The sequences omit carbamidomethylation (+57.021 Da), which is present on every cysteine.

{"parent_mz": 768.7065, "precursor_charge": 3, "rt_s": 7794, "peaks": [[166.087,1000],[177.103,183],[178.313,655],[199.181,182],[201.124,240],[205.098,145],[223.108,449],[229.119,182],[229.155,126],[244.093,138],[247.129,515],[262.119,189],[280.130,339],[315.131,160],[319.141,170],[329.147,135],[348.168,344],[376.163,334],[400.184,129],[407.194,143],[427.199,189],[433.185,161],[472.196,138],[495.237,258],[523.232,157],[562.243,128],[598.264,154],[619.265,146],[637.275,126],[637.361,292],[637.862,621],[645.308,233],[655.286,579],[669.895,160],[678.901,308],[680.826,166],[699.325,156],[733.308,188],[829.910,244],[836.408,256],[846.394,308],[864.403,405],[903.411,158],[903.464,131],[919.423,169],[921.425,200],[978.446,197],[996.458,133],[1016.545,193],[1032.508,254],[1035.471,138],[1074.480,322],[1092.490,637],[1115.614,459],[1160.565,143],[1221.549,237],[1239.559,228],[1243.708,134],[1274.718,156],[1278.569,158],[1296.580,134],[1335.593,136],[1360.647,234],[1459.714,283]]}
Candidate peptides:
  KVEVECSSLQEAVQAAEAGADL, 90%
Theoretical neutral mass: 2303.0951 Da
Bonds covered: 8 of 21
Protein: Nicotinate-nucleotide pyrophosphorylase [carboxylating] (QPRT, Q15274)
Protein's organism: Homo sapiens
Observed mass: 2303.098 Da
Residues whose order the peaks leave open: K1-S8, Q14-A15, A16-A20, D21-L22
Peak annotations: y2-H2O at 229.119, y2 at 247.129, b11²⁺ at 645.308, b12²⁺ at 680.826, b15²⁺ at 829.910, b8 at 919.423, b9 at 1032.508, b10 at 1160.565, b12 at 1360.647, b13 at 1459.714

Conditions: The sample was taken from Homo sapiens. Recorded for this sample: method: Orbitrap Fusion Lumos, chymotrypsin digest, EThcD. The digesting enzyme was chymotrypsin. Peptide fragmentation: HCD.